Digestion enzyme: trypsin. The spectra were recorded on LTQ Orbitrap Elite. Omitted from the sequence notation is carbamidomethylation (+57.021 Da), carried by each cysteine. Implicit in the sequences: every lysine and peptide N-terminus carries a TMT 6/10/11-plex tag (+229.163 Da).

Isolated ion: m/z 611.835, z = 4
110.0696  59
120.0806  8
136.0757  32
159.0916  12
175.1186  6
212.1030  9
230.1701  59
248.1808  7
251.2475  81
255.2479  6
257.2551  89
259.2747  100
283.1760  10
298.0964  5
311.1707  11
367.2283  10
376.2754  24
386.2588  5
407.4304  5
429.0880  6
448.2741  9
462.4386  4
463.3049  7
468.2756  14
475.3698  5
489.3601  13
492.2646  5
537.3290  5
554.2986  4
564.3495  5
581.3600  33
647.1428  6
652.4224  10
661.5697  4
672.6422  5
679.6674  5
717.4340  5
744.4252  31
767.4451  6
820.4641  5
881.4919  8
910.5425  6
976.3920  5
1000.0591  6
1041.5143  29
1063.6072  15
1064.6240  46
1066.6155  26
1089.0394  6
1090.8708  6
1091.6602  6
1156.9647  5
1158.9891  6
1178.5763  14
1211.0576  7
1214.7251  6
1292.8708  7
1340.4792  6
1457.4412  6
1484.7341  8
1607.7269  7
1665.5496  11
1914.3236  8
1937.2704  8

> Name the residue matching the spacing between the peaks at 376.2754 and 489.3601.
The residue matching the gap of 113.0847 is leucine or isoleucine (L/I), residue mass 113.0841.

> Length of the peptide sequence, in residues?
It contains 17 residues.

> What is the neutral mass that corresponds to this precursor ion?
A neutral mass of 2443.311 Da follows from (m/z − 1.00728) × 4.

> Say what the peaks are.
110.0696 [immonium H]; 136.0757 [immonium Y]; 212.1030 [int PGG]; 230.1701 [whole tag]; 311.1707 [int VPGG]; 367.2283 [b1]; 376.2754 [y1]; 468.2756 [b2]; 489.3601 [y2]; 581.3600 [b3]; 652.4224 [y3]; 744.4252 [b4]; 767.4451 [y4]; 881.4919 [y5]; 1041.5143 [y6]; 1178.5763 [y7]

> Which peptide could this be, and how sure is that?
HTLYVPGGVIHCNDYLK (high, 99%)

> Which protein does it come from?
Switch-associated protein 70 (MGAL_10B036835, A0A8B6D610), residues 762 to 778 (shared; other genes: 1).